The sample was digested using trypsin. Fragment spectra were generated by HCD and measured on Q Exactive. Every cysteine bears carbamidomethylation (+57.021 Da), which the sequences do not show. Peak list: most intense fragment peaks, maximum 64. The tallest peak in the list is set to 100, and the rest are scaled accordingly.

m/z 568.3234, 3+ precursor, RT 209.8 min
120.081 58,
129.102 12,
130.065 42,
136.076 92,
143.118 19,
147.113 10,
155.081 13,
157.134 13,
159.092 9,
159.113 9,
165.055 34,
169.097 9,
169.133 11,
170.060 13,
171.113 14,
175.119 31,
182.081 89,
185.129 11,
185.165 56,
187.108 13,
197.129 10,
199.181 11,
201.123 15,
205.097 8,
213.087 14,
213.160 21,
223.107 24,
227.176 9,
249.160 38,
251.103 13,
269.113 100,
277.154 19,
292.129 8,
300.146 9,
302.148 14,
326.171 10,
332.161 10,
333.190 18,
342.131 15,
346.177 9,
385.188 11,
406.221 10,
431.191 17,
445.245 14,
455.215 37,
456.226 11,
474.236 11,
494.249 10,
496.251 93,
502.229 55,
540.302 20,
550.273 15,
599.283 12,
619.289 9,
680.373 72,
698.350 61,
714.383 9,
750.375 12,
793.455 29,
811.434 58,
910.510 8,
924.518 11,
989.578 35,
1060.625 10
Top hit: LVPGFEAPVLLAYSAR
Confidence in the match: 99%
Runners-up: n/a
Modifications: none
Chemical formula: C81H127N19O21
Intensity explained: 44%
Bond coverage: 9 of 15
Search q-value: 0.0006
Neutral mass: 1701.948 Da
Stretches of unproven order: L1-V2, P3-E6, L11-A12, S14-A15
Fragment ions:
  120.081 imm(F)
  136.076 imm(Y)
  175.119 y(1)
  185.165 a(2)
  213.160 b(2)
  302.148 int PGF
  333.190 y(3)
  431.191 int PGFE
  496.251 y(4)
  502.229 int PGFEA
  599.283 int PGFEAP
  680.373 y(6)
  714.383 b(7)
  793.455 y(7)
  811.434 b(8)
  910.510 b(9)
  989.578 y(9)
  1060.625 y(10)